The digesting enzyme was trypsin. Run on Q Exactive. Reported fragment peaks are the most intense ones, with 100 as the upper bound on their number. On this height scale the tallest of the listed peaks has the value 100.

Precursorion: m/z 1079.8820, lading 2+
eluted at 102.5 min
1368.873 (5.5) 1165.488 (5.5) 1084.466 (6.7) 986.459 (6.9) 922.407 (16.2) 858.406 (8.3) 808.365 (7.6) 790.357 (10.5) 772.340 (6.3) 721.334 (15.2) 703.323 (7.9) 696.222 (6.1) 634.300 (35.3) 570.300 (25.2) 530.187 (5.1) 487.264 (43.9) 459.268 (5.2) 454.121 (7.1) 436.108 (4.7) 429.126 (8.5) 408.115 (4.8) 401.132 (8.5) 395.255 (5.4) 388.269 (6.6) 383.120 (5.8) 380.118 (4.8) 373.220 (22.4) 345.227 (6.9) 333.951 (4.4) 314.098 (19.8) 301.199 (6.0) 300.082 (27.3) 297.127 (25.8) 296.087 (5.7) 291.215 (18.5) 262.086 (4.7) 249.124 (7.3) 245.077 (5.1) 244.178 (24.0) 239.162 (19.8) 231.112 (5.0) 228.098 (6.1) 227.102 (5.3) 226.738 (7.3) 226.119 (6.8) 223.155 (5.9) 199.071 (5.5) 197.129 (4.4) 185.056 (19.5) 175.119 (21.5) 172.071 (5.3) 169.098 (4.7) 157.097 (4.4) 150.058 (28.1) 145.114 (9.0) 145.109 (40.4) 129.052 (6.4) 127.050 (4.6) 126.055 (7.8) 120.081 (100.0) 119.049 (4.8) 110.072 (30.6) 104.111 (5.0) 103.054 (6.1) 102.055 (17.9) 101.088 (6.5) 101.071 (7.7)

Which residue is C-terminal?
Methionine (M).

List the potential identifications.
[iTRAQ4plex]-VENM[Oxidation]SSNQDGNDS[Phospho]DEFM
Match probability: 90%
Next best: nothing close

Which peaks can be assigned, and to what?
* 101.071 = immonium Q
* 102.055 = immonium E
* 120.081 = immonium F
* 145.109 = cleaved tag
* 150.058 = y1
* 172.071 = int(GN)
* 244.178 = b1
* 245.077 = int(DE)
* 262.086 = int(NM[Oxidation])
* 297.127 = y2
* 345.227 = a2
* 373.220 = b2
* 459.268 = a3
* 487.264 = b3
* 570.300 = b4-CH4SO
* 634.300 = b4
* 703.323 = b5-H2O
* 721.334 = b5
* 790.357 = b6-H2O
* 808.365 = b6
* 858.406 = b7-CH4SO
* 922.407 = b7
* 1165.488 = b9

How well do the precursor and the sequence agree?
m/z (calc) = 1079.8886; error = -6.1 ppm.

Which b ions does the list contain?
b1, b2, b3, b4, b5, b6, b7 and b9.